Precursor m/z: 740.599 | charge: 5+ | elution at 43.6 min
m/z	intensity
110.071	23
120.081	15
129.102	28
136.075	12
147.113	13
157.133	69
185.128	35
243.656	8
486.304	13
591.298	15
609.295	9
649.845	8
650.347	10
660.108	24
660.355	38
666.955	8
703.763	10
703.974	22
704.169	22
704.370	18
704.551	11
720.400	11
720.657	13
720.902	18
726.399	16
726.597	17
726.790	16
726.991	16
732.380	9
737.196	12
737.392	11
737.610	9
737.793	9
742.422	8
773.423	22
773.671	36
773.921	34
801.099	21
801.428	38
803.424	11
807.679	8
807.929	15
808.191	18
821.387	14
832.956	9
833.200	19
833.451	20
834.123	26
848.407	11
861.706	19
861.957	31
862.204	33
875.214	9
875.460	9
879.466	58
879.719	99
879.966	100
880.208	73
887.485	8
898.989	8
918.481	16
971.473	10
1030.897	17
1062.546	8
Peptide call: ALADTHPDLKHVADSPYLRDIVRLDELVEQAAK [probable]
Formula: C163H264N46O52; Matched intensity: 28%; Species: Akkermansia muciniphila; Observed mass: 3697.959 Da; Order not fixed by the main ion series: A1-L2, A3-H6, P7-D8, L9-K10, A13-D20, I21-D25, E26-A32
Peak identities: 110.071: immonium H, 129.102: y(1)-18, 136.075: immonium Y, 147.113: y(1), 157.133: a(2), 185.128: b(2), 591.298: b(6)-18, 609.295: b(6), 649.845: b(12)(2+), 650.347: b(12)(2+) iso1, 737.196: p-17(5+), 737.392: p-17(5+) iso1, 742.422: y(13)(2+), 801.099: y(21)(3+), 801.428: y(21)(3+) iso1, 821.387: b(8), 834.123: y(22)(3+), 887.485: y(8), 1030.897: y(27)(3+), 1062.546: b(10)

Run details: The sample analysed here came from Akkermansia muciniphila ATCC BAA-835. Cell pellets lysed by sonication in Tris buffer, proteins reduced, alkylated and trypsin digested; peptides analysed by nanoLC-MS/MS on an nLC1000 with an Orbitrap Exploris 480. The sample: strain: MucT (ATCC BAA-835); material: cells; medium: basal medium; treatment: vehicle control; time: 21 h. The protein sample was treated with trypsin for digestion. Which instrument and fragmentation? Orbitrap Exploris 480 and HCD.